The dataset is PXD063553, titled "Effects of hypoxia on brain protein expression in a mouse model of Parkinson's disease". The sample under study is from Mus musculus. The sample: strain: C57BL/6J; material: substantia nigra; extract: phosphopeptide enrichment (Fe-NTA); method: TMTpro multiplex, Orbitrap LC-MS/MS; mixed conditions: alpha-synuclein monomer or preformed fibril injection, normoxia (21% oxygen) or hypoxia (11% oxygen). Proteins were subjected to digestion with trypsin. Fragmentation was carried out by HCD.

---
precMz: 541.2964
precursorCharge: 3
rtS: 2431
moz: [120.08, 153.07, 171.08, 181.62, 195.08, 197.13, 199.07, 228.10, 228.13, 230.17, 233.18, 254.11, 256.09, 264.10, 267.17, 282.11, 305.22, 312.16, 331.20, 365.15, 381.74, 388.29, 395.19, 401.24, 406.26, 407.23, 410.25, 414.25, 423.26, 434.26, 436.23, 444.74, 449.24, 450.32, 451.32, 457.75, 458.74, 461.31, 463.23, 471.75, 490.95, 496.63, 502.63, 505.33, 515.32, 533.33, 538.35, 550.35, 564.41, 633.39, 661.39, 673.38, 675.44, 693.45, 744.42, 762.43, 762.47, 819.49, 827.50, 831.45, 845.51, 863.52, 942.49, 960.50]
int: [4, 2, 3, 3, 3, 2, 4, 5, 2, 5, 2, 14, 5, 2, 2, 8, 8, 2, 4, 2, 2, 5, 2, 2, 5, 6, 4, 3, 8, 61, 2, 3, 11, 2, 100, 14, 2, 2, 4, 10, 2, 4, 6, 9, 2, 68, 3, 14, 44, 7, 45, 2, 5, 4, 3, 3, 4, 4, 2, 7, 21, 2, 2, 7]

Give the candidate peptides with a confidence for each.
{"(+304.21)-EVQTS(+79.97)ELK(+304.21)": "99%"}

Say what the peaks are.
451.32	y1
564.41	y2
693.45	y3
434.26	b1
533.33	b2
661.39	b3
762.43	b4
675.44	y3-H2O
762.47	y4-H3PO4
381.74	y4-H3PO4^2
863.52	y5-H3PO4
515.32	b2-H2O
744.42	b4-H2O
831.45	b5-H3PO4
960.50	b6-H3PO4
406.26	a1
505.33	a2
633.39	a3
228.13	internal-VQ
305.22	cleaved tag

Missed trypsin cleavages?
Zero.

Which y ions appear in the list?
y1, y2 and y3.

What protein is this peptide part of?
Band 4.1-like protein 2 (Epb41l2, O70318), residues 189 to 196.